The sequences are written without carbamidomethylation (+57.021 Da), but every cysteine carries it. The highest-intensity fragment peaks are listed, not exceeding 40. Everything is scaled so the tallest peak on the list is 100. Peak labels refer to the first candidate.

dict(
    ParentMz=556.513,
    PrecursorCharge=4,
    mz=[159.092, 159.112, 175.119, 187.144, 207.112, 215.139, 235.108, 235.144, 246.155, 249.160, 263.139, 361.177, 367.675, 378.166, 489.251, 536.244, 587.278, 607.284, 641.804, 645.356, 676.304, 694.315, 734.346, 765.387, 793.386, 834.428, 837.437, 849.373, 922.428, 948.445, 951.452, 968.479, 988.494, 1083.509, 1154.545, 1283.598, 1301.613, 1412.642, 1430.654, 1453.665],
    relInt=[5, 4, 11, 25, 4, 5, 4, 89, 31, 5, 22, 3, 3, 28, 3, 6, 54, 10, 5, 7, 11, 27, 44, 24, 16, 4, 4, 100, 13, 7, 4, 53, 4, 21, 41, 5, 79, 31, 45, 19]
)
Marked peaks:
175.119: y1 +R
645.356: y4 +RWQ
968.479: y7 +AHD
1083.509: y8 +D
1154.545: y9 +A
1301.613: y10 +F
1430.654: y11 +E
536.244: b4
607.284: b5 +A
694.315: b6 +S
793.386: b7 +V
922.428: b8 +E
951.452: y7-NH3
1283.598: y10-H2O
1412.642: y11-H2O
676.304: b6-H2O
765.387: a7
159.092: immonium W
Candidate sequences: {"TYRN(+0.98)ASVEFADAHDRWQR": "95%"}
Bond coverage: 10 of 17
Species: Caenorhabditis elegans

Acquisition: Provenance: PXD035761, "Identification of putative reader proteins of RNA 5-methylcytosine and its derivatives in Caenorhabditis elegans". Sample organism: Caenorhabditis elegans. Sample conditions: material: whole worm lysate, RNA bait pulldown; time: gravid adult; medium: NGM plates with E. coli HB101. Protease for the digest: trypsin. Source instrument: Q Exactive. Where isotope peaks gave a fragment's charge, it was converted to its singly charged m/z.